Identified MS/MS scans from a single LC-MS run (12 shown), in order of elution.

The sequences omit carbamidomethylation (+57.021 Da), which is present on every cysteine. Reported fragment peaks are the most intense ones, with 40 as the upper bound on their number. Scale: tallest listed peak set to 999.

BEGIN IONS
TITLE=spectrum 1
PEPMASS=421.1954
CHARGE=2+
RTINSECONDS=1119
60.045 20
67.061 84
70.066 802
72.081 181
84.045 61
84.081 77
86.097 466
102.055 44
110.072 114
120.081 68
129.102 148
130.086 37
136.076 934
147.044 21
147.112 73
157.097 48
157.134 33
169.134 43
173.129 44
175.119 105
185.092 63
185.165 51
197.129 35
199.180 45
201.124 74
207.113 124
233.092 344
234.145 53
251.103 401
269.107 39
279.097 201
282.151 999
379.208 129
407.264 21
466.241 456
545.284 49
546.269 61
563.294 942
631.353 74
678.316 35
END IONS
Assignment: YDPSGFR
Chance of being right: 95%
Mods: none
Molecular formula: C38H52N10O12
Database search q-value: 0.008
Precursor neutral mass: 840.376 Da
Peak annotations: 175.12 (y1); 379.21 (y3); 466.24 (y4); 563.29 (y5); 282.15 (y5^2); 678.32 (y6); 279.10 (b2); 545.28 (y5-H2O); 546.27 (y5-NH3); 251.10 (a2); 157.10 (int. PS-CO); 185.09 (int. PS); 60.05 (immonium S); 70.07 (immonium P); 120.08 (immonium F); 136.08 (immonium Y)

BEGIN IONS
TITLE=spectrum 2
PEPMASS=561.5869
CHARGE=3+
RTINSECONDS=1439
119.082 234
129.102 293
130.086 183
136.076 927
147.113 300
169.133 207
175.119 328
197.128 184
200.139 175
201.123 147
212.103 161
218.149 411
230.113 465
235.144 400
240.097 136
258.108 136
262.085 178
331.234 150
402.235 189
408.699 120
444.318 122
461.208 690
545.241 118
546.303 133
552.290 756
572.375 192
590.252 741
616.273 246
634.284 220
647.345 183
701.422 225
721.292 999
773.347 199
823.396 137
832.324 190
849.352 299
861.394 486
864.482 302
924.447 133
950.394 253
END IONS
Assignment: TCTSIAVTQMEGNDR
Chance of being right: 99%
Mods: only the fixed ones
Molecular formula: C65H111N21O27S2
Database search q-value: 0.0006
Precursor neutral mass: 1681.739 Da
Peak annotations: 175.12 (y1); 461.21 (y4); 590.25 (y5); 721.29 (y6); 849.35 (y7); 950.39 (y8); 262.09 (b2); 634.28 (b6); 832.32 (y7-NH3); 545.24 (b5-H2O); 616.27 (b6-H2O)
Looks chimeric with: QEYEQLIAK (2+, m/z 561.29): 147.11 (y1); 218.15 (y2); 258.11 (b2); 331.23 (y3); 444.32 (y4); 572.38 (y5); 701.42 (y6); 864.48 (y7)

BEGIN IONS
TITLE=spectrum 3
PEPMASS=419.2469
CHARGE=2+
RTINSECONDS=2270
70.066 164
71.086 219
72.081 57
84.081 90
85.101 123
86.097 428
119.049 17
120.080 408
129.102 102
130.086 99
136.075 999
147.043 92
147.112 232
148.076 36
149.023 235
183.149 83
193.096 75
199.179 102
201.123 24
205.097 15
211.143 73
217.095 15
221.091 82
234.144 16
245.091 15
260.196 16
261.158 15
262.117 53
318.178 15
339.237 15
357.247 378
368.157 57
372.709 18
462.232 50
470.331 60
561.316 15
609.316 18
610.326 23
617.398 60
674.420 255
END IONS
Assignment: YGFLPIK
Chance of being right: 99%
Mods: none
Molecular formula: C43H64N8O9
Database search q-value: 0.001
Precursor neutral mass: 836.479 Da
Peak annotations: 147.11 (y1); 260.20 (y2); 357.25 (y3); 470.33 (y4); 617.40 (y5); 674.42 (y6); 221.09 (b2); 368.16 (b3); 129.10 (y1-H2O); 130.09 (y1-NH3); 339.24 (y3-H2O); 193.10 (a2); 183.15 (int. LP-CO); 205.10 (int. GF); 211.14 (int. LP); 261.16 (int. FL); 318.18 (int. GFL); 70.07 (immonium P); 84.08 (immonium K-NH3); 86.10 (immonium L/I); 120.08 (immonium F); 136.08 (immonium Y)

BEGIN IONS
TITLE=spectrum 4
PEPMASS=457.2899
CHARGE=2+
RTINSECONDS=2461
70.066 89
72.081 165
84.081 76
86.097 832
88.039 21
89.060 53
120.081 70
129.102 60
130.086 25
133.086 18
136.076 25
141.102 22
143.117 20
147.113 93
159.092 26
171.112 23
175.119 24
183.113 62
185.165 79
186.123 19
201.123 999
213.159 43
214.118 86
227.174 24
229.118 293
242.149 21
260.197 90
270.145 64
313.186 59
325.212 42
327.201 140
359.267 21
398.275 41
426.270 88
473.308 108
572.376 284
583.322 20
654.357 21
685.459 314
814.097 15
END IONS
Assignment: DLLVNVLK
Chance of being right: 99%
Mods: none
Molecular formula: C42H76N10O12
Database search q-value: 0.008
Precursor neutral mass: 912.565 Da
Peak annotations: 147.11 (y1); 260.20 (y2); 359.27 (y3); 473.31 (y4); 572.38 (y5); 685.46 (y6); 229.12 (b2); 129.10 (y1-H2O); 130.09 (y1-NH3); 88.04 (a1); 201.12 (a2); 185.17 (int. LV-CO); 186.12 (int. VN-CO); 213.16 (int. LV); 214.12 (int. VN); 227.17 (int. LL); 313.19 (int. VNV); 327.20 (int. LVN); 426.27 (int. LVNV); 72.08 (immonium V); 84.08 (immonium K-NH3); 86.10 (immonium L/I)

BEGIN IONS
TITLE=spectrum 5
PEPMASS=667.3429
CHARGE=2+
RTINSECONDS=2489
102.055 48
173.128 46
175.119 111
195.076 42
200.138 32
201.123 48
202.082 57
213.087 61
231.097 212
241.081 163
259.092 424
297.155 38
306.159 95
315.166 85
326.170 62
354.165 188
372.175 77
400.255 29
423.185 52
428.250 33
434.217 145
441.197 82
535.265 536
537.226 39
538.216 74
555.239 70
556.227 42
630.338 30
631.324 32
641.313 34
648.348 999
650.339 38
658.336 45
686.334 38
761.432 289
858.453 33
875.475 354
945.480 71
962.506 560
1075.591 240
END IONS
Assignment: EELSNILTQMR
Chance of being right: 99%
Mods: none
Molecular formula: C55H96N16O20S
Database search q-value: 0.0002
Precursor neutral mass: 1332.671 Da
Peak annotations: 175.12 (y1); 306.16 (y2); 434.22 (y3); 535.27 (y4); 648.35 (y5); 761.43 (y6); 875.48 (y7); 962.51 (y8); 1075.59 (y9); 259.09 (b2); 372.18 (b3); 686.33 (b6); 630.34 (y5-H2O); 631.32 (y5-NH3); 858.45 (y7-NH3); 945.48 (y8-NH3); 241.08 (b2-H2O); 354.17 (b3-H2O); 441.20 (b4-H2O); 555.24 (b5-H2O); 556.23 (b5-NH3); 102.06 (a1); 231.10 (a2); 658.34 (precursor-H2O^2); 173.13 (int. LS-CO); 201.12 (int. LS); 202.08 (int. SN); 297.16 (int. LSN-H2O); 315.17 (int. LSN); 428.25 (int. LSNI)

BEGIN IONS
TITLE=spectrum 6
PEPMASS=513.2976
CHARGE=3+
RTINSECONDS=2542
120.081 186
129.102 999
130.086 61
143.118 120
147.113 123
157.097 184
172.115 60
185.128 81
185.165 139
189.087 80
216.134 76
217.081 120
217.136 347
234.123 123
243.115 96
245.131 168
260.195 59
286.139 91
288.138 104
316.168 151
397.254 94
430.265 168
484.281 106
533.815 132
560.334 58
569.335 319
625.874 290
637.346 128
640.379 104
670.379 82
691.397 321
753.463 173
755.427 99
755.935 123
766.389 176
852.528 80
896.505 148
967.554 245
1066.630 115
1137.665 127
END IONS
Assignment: GVMLAVDVIKDHLK
Chance of being right: 99%
Mods: none
Molecular formula: C69H120N18O19S
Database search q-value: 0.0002
Precursor neutral mass: 1536.871 Da
Peak annotations: 147.11 (y1); 260.20 (y2); 397.25 (y3); 640.38 (y5); 753.46 (y6); 852.53 (y7); 967.55 (y8); 484.28 (y8^2); 1066.63 (y9); 533.82 (y9^2); 1137.67 (y10); 569.34 (y10^2); 625.87 (y11^2); 691.40 (y12^2); 157.10 (b2); 288.14 (b3); 130.09 (y1-NH3); 560.33 (y10-H2O^2); 129.10 (a2); 185.13 (int. LA); 217.14 (int. ML-CO); 245.13 (int. ML); 286.14 (int. AVD); 316.17 (int. MLA)

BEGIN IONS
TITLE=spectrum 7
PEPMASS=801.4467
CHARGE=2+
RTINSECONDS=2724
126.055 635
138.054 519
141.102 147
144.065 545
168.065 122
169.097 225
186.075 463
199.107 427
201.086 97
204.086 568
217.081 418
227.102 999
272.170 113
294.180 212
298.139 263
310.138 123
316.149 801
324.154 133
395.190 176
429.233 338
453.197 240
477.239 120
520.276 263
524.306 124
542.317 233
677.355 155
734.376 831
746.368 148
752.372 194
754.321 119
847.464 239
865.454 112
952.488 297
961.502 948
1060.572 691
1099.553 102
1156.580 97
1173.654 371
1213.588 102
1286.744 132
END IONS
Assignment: SEVLLVNIGSLSTGGR
Chance of being right: 99%
Mods: none
Molecular formula: C68H120N20O24
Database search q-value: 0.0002
Precursor neutral mass: 1600.879 Da
Peak annotations: 477.24 (y5); 677.36 (y7); 734.38 (y8); 847.46 (y9); 961.50 (y10); 1060.57 (y11); 1173.65 (y12); 1286.74 (y13); 217.08 (b2); 316.15 (b3); 429.23 (b4); 542.32 (b5); 298.14 (b3-H2O); 524.31 (b5-H2O)

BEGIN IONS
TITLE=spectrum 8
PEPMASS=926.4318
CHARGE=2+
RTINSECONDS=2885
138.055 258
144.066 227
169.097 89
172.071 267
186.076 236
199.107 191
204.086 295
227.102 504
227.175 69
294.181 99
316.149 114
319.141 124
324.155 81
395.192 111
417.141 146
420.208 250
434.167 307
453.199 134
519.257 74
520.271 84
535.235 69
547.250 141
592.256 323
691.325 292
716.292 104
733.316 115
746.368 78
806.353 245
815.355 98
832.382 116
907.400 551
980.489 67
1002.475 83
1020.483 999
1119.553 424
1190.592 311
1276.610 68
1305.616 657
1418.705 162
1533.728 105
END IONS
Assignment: GNFDIDAVLTDVGDGSEK
Chance of being right: 99%
Mods: none
Molecular formula: C78H122N20O32
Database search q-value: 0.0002
Precursor neutral mass: 1850.849 Da
Peak annotations: 420.21 (y4); 535.24 (y5); 592.26 (y6); 691.33 (y7); 806.35 (y8); 907.40 (y9); 1020.48 (y10); 1119.55 (y11); 1190.59 (y12); 1305.62 (y13); 1418.71 (y14); 1533.73 (y15); 172.07 (b2); 319.14 (b3); 434.17 (b4); 547.25 (b5); 733.32 (b7); 832.38 (b8); 1002.48 (y10-H2O); 417.14 (b4-NH3); 716.29 (b7-NH3); 815.36 (b8-NH3); 519.26 (a5); 316.15 (int. TDV)

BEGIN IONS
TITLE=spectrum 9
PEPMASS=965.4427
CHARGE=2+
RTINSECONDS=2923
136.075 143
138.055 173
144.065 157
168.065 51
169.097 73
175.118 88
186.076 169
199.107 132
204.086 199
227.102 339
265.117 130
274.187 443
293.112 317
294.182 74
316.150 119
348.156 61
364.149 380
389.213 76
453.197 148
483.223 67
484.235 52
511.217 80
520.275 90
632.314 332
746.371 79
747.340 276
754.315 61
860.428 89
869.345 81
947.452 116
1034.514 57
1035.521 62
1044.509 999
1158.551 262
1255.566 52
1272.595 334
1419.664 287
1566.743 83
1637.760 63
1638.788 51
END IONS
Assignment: YEAFFNNPSIDGWDVR
Chance of being right: 99%
Mods: none
Molecular formula: C89H120N22O27
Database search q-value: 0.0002
Precursor neutral mass: 1928.871 Da
Peak annotations: 175.12 (y1); 274.19 (y2); 389.21 (y3); 632.31 (y5); 747.34 (y6); 860.43 (y7); 947.45 (y8); 1044.51 (y9); 1158.55 (y10); 1272.60 (y11); 1419.66 (y12); 1566.74 (y13); 1637.76 (y14); 293.11 (b2); 364.15 (b3); 511.22 (b4); 1255.57 (y11-NH3); 754.32 (b6-H2O); 869.35 (b7-NH3); 265.12 (a2); 483.22 (a4); 316.15 (int. SID); 348.16 (int. EAF); 136.08 (immonium Y)

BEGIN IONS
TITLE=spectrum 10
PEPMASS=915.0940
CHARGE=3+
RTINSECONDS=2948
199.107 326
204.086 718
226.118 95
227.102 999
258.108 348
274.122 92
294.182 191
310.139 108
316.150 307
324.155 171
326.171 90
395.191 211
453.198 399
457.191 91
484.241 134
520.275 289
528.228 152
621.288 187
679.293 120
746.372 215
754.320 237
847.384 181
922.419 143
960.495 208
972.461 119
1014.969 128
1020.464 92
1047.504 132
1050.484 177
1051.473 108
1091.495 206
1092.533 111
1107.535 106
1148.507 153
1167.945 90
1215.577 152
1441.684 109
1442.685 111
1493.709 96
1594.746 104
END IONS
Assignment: GEAICIATAMMTTSTIASCDHGFVAK
Chance of being right: 90%
Mods: only the fixed ones
Molecular formula: C114H187N31O39S4
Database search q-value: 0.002
Precursor neutral mass: 2742.260 Da
Peak annotations: 1020.46 (y9); 1091.50 (y10); 1493.71 (y14); 1594.75 (y15); 1014.97 (y19^2); 1050.48 (y20^2); 258.11 (b3)

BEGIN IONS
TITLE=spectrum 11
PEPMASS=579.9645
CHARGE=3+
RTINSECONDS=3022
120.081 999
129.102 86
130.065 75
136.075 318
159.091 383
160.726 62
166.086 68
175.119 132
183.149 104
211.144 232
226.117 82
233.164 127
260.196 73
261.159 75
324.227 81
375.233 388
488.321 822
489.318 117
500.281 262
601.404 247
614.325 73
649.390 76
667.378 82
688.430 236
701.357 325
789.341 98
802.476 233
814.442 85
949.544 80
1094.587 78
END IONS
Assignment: WGTEESVFNSILVTR
Chance of being right: 99%
Mods: none
Molecular formula: C78H120N20O25
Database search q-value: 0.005
Precursor neutral mass: 1736.872 Da
Peak annotations: 175.12 (y1); 375.23 (y3); 488.32 (y4); 601.40 (y5); 688.43 (y6); 802.48 (y7); 949.54 (y8); 789.34 (b7); 120.08 (immonium F); 159.09 (immonium W)

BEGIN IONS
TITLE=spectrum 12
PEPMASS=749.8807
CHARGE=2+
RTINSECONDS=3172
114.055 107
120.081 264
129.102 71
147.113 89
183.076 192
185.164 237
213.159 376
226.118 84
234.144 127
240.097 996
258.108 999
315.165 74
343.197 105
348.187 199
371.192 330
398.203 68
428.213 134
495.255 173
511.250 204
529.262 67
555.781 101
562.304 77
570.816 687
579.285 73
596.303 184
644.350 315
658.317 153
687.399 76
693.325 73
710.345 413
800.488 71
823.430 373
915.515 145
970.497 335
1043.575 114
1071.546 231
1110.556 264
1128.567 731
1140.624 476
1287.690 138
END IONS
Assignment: [Acetyl]-ASGLGTFINTFNSK
Chance of being right: 99%
Mods: acetylation on the N-terminus
Molecular formula: C67H103N17O22
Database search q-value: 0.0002
Precursor neutral mass: 1497.747 Da
Peak annotations: 147.11 (y1); 234.14 (y2); 348.19 (y3); 495.26 (y4); 596.30 (y5); 710.35 (y6); 823.43 (y7); 970.50 (y8); 1071.55 (y9); 1128.57 (y10); 114.06 (b1); 258.11 (b3); 371.19 (b4); 428.21 (b5); 529.26 (b6); 129.10 (y1-H2O); 693.33 (y6-NH3); 1110.56 (y10-H2O); 555.78 (y10-H2O^2); 183.08 (b2-H2O); 240.10 (b3-H2O); 511.25 (b6-H2O); 658.32 (b7-H2O); 343.20 (a4); 315.17 (int. SGLG); 120.08 (immonium F)
Looks chimeric with: LVFPQDLLEQGLK (2+, m/z 750.43): 213.16 (b2); 687.40 (y6); 800.49 (y7); 915.52 (y8); 1043.58 (y9); 1140.62 (y10); 1287.69 (y11)

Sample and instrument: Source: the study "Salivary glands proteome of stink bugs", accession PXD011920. Salivary glands of four mature females per species dissected, sonicated in extraction buffer, centrifuged; reduced, alkylated, 2D Clean-Up Kit, in-solution trypsin digestion; nanoLC-ESI Q Exactive Plus, positive mode. Recorded for this sample: material: salivary glands (mature females); extract: soluble protein, trypsin digest. Digested with trypsin. Instrument = Q Exactive Plus.